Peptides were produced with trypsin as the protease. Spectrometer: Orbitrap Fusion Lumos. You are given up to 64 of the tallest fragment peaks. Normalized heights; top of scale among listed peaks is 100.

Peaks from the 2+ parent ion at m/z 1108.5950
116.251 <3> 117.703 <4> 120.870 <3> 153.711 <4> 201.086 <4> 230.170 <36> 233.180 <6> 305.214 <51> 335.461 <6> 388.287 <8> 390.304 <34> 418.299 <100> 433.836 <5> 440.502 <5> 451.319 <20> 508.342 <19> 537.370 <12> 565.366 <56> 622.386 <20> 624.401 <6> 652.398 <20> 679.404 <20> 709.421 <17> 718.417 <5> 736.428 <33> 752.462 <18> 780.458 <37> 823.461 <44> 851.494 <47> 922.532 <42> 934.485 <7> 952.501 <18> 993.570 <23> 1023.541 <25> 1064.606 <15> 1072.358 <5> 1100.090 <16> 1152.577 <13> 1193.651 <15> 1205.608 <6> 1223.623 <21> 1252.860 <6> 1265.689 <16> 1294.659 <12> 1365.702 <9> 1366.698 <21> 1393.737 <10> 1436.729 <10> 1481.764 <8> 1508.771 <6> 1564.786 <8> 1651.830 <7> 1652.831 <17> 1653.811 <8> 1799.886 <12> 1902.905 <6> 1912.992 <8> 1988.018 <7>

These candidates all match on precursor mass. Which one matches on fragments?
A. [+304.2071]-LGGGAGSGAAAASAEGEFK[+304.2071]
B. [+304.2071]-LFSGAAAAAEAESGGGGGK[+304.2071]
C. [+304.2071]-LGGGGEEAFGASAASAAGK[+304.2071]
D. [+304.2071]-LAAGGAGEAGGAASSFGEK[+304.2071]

The answer is B. b and y ion matches: 2 for A, 26 for B, 3 for C and 2 for D.

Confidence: 99%
Peaks accounted for:
201.086,int(AE)
305.214,cleaved tag
390.304,a1
418.299,b1
451.319,y1
508.342,y2
537.370,a2
565.366,b2
622.386,y4
624.401,a3
652.398,b3
679.404,y5
709.421,b4
736.428,y6
752.462,a5
780.458,b5
823.461,y7
851.494,b6
922.532,b7
934.485,y8-H2O
952.501,y8
993.570,b8
1023.541,y9
1064.606,b9
1100.090,prec-NH3^2
1152.577,y10
1193.651,b10
1205.608,y11-H2O
1223.623,y11
1294.659,y12
1365.702,y13
1393.737,b12
1436.729,y14
1564.786,y16
1651.830,b16